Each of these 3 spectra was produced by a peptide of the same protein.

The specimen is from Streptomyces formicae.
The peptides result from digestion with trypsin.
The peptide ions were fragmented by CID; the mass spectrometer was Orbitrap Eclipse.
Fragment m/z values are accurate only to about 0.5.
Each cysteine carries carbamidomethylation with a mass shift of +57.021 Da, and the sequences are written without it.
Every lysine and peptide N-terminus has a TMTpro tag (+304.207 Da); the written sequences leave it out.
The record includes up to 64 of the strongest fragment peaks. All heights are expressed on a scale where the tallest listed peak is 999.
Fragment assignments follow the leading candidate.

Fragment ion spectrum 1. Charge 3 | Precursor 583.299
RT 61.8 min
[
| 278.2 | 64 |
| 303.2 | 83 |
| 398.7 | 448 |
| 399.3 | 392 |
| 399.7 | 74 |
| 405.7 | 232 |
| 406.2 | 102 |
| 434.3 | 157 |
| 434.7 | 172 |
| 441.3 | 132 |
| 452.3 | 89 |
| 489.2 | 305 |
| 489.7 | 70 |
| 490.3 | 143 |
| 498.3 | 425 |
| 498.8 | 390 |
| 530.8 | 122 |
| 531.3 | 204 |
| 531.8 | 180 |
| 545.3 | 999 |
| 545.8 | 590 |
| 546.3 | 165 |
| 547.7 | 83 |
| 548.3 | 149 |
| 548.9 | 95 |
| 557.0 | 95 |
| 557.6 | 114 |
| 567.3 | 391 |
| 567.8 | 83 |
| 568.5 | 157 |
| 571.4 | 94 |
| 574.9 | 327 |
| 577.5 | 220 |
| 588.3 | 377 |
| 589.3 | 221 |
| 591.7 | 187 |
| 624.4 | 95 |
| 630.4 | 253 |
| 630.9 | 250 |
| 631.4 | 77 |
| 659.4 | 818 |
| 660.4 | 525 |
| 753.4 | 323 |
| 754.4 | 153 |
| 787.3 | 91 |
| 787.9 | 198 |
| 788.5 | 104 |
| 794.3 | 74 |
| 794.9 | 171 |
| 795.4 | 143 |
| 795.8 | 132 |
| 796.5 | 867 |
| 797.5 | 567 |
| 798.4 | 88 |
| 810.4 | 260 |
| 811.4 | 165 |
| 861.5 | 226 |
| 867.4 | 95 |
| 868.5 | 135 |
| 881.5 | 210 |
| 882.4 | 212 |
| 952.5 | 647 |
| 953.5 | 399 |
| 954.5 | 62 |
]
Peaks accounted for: b8²⁺ 545.3, y6 796.5, y5 659.4, b7 952.5, y6 isotope 797.5, y6²⁺ 398.7, y9²⁺ 498.3, b7 isotope 953.5, b2 567.3, y4 588.3, b4 753.4, y3 489.2, b5 810.4, b10²⁺ 630.4, precursor-H2O³⁺ 577.5, b6 881.5, b12²⁺ 787.9, y7²⁺ 434.7, b5 isotope 811.4, b4 isotope 754.4, b6²⁺ 441.3, b3 624.4, y7 867.4, b1 452.3, y2 303.2
Interpretation: FDGEGAAHAVWQR - firm, 99%

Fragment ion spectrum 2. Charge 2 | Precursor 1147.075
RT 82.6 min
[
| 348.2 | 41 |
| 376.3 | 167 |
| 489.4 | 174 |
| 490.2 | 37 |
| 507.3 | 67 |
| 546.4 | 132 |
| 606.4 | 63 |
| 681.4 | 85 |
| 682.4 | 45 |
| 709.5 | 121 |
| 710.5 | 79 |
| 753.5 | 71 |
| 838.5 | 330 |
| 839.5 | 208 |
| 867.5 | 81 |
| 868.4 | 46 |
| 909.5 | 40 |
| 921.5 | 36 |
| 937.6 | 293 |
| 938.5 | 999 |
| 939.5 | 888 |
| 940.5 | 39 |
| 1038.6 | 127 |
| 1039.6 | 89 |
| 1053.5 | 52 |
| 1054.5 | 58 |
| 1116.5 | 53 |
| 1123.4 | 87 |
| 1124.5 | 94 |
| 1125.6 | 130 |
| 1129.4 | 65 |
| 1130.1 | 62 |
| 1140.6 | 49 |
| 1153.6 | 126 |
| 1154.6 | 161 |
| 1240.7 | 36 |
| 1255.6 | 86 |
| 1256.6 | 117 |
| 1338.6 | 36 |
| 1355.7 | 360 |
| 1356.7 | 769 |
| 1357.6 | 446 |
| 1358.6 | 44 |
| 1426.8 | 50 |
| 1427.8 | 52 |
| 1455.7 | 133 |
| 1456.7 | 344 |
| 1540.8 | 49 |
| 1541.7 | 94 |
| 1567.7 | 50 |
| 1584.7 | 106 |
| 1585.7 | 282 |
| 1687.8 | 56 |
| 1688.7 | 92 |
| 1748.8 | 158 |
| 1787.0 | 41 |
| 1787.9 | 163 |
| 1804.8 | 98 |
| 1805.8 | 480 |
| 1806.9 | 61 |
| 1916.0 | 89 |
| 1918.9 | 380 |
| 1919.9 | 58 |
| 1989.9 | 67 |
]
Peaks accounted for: y8 938.5, y12 1356.7, y12 isotope 1357.6, b10 1355.7, b5 838.5, b6 937.6, b5 isotope 839.5, b2 489.4, b1 376.3, y16-NH3 1787.9, y13 1455.7, b3 546.4, a8 1125.6, b7 1038.6, b8 1153.6, b4 709.5, y14 1584.7, y16 1804.8, b7 isotope 1039.6, y11 1255.6, a4 681.4, y7 867.5, y6 753.5, y4 507.3, y5 606.4, b13 1687.8, b11 isotope 1427.8, y9 1053.5, y14-NH3 1567.7, b11 1426.8, b12 1540.8, y10 1140.6, y7 isotope 868.4, a1 348.2, b14 1787.0, a6 909.5, y12-H2O 1338.6, y8-NH3 921.5, b9 1240.7
Interpretation: ALGYEVTDSDANFVQFGR - firm, 99%

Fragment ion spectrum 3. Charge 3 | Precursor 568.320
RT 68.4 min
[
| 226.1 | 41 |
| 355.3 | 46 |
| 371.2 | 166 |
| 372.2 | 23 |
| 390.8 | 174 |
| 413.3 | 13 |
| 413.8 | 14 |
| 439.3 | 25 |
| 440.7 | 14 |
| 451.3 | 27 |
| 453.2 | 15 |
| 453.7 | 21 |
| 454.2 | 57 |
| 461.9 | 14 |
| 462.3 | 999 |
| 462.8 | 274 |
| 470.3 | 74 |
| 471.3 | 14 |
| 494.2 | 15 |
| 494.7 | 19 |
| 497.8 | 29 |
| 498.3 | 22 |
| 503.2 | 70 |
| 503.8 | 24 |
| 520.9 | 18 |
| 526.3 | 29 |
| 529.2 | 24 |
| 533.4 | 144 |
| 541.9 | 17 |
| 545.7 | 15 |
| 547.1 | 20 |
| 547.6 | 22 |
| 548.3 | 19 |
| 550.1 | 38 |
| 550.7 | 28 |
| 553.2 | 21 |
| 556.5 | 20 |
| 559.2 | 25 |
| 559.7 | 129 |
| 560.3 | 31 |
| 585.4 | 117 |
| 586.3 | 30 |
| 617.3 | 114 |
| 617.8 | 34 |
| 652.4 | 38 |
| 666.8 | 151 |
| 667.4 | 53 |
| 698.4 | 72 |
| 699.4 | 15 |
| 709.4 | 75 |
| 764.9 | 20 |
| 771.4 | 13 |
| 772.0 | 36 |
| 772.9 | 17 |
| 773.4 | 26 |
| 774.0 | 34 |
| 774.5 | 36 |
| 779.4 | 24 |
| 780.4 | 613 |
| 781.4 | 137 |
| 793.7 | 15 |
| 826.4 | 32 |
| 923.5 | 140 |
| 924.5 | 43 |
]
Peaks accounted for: y8²⁺ 462.3, b5 780.4, b5²⁺ 390.8, y3 371.2, b10²⁺ 666.8, y8 923.5, b5 isotope 781.4, b8²⁺ 559.7, y5 585.4, b9²⁺ 617.3, b4 709.4, y4 470.3, y6 698.4, b7²⁺ 503.2, y8 isotope 924.5, b3 652.4, y7 826.4, y5 isotope 586.3, y10²⁺ 526.3, y9²⁺ 497.8, b6²⁺ 439.3, y3 isotope 372.2, y6 isotope 699.4
Interpretation: SPYGAPQLDVPVR - firm, 99%

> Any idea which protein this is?
Histidinol-phosphate aminotransferase (hisC, A0A291Q5Q3).

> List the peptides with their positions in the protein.
SPYGAPQLDVPVR (24-36), ALGYEVTDSDANFVQFGR (305-322), FDGEGAAHAVWQR (323-335).

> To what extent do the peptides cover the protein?
Of the 378 residues in the protein, the peptides cover 44, or 12%.